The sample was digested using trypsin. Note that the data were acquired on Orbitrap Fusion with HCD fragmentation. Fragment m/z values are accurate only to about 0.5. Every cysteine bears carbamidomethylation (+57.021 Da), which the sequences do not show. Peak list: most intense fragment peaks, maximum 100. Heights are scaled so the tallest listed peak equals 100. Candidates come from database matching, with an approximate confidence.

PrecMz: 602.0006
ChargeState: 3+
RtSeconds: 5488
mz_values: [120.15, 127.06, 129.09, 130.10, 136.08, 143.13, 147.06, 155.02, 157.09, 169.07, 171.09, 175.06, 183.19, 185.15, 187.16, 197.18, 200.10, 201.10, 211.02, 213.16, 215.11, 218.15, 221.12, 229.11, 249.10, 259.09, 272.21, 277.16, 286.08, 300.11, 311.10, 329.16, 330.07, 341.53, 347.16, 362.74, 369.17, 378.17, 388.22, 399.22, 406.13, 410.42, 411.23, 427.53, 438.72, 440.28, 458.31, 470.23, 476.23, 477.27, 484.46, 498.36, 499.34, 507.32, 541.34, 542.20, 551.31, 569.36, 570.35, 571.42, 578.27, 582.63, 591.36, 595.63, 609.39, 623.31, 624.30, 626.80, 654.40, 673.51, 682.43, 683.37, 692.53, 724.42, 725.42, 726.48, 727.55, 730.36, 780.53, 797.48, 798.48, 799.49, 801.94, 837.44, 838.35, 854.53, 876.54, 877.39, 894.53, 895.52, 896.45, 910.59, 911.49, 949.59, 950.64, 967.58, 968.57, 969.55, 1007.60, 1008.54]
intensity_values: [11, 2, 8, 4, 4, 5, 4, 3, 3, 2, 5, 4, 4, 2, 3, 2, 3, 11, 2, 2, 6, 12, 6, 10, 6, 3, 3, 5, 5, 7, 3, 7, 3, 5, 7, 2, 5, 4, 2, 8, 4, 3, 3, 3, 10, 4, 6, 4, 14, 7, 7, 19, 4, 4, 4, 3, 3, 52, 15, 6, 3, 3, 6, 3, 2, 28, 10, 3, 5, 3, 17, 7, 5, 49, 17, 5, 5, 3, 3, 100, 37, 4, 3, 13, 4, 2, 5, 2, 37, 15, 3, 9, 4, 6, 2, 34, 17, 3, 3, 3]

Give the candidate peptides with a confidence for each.
RVLEALDLGLTFEEAK
Confidence: 0.99

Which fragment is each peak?
b7 (797.48); b5 (569.36); y6 (724.42); y8 (894.53); b7 13C (798.48); b9 (967.58); y5 (623.31); b4 (498.36); y6 13C (725.42); b6 (682.43); b9 13C (968.57); y8 13C (895.52); b5 13C (570.35); y4 (476.23); y7 (837.44); y2 (218.15); imm. F (120.15); y2-NH3 (201.10); y5 13C (624.30); y8-H2O^2+ (438.72); b8 (910.59); b6 13C (683.37); y3-H2O (329.16); y3 (347.16); y7 13C (838.35); b4 13C (499.34); y1 (147.06); b8 13C (911.49); y9 (1007.60); b5-H2O (551.31)

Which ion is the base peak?
The peak at m/z 797.48 is assigned to b7, which represents the first 7 residues (RVLEALD), charge 1+.

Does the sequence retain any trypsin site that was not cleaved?
The count is 1, after R1.

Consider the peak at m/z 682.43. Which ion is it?
The m/z 682.43 peak is b6, meaning the first 6 residues (RVLEAL), charge 1+.

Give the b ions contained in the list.
b4, b5, b6, b7, b8 and b9.